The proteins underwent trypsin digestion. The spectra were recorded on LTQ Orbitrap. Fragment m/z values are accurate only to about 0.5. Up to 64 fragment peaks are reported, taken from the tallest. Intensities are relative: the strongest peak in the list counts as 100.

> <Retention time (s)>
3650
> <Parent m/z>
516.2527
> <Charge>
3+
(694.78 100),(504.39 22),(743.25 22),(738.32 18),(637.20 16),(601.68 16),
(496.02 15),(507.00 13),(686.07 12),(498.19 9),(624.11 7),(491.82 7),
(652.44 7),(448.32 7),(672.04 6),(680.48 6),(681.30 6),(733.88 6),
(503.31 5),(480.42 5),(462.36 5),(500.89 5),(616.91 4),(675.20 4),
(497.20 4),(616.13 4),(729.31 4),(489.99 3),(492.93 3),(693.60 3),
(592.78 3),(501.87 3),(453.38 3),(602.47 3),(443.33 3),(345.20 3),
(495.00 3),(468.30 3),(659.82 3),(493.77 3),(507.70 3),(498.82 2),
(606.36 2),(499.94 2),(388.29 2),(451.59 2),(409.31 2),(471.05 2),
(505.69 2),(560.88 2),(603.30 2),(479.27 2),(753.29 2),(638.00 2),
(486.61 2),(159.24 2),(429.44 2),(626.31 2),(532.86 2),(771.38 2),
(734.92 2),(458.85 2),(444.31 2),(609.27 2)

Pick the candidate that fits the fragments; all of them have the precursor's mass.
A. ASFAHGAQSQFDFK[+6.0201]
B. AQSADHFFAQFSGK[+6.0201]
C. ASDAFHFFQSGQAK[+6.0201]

Selected: C, ASDAFHFFQSGQAK[+6.0201].

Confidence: 99%
Labelled peaks:
496.02	y5
624.11	y6
601.68	y10^2+
637.20	y11^2+
694.78	y12^2+
738.32	y13^2+
686.07	y12-18^2+ or y12-17^2+
497.20	y5 iso1